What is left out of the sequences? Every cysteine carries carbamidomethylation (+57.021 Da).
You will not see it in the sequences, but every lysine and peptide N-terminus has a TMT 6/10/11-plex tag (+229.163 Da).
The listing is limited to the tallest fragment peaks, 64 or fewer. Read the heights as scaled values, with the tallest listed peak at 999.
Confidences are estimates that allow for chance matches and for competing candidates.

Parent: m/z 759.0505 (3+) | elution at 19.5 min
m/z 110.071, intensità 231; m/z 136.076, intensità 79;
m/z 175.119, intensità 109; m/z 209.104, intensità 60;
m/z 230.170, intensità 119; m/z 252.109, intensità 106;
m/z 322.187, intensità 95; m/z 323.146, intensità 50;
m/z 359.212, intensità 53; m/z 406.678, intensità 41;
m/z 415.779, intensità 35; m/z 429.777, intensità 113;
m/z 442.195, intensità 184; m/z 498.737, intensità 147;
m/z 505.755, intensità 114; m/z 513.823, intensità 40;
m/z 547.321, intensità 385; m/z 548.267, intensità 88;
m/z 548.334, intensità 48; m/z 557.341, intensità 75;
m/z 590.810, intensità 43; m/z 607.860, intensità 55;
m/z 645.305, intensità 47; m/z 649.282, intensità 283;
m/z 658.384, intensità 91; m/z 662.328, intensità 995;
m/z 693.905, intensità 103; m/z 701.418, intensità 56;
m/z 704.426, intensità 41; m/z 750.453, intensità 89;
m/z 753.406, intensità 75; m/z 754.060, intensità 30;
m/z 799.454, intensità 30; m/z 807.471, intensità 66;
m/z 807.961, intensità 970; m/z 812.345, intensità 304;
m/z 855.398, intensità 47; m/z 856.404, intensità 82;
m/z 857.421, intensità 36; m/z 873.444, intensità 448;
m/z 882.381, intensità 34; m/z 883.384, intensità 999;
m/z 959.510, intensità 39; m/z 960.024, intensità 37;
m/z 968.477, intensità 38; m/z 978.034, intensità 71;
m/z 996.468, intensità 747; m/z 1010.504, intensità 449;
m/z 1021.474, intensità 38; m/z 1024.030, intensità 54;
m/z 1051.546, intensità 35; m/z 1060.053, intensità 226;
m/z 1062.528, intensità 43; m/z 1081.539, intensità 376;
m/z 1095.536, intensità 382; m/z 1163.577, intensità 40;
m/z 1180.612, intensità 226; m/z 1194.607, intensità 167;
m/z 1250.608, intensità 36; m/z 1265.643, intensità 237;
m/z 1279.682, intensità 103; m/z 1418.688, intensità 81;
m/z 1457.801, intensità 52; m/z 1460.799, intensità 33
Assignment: CSGDYAIVVAHNPDTGITR [99%]
PTMs: only the fixed ones | Chemical formula: C94[13C]4H156N27[15N]O32S | Calculated mass: 2274.1266 Da | Share of listed intensity explained: 57% | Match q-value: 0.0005 | Protein match: Uncharacterized protein (CHLRE_12g535851v5, A0A2K3D552) | Observed mass: 2274.130 Da | Residues the ladder does not order: C1-D4, N12-D14, T15-T18
Peak identities:
- 883.38: b6
- 996.47: b7
- 1010.50: y9
- 873.44: y8
- 547.32: y5
- 1095.54: b8
- 1081.54: y10
- 812.35: b5
- 649.28: b4
- 1265.64: b10
- 110.07: imm. H
- 1180.61: y11
- 1194.61: b9
- 230.17: tag ion
- 505.76: y9^2
- 175.12: y1
- 252.11: int HN
- 1279.68: y12
- 136.08: imm. Y
- 209.10: int AH
- 323.15: int AHN
- 590.81: y11^2
- 1163.58: y11-NH3
- 968.48: a7

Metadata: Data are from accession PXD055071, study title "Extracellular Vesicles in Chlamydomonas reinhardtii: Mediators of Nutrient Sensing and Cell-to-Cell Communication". Species: Chlamydomonas reinhardtii. Conditions of this sample: material: extracellular vesicles from culture medium. The proteins had been digested by trypsin. Precursors were fragmented using HCD; instrument: Orbitrap Fusion.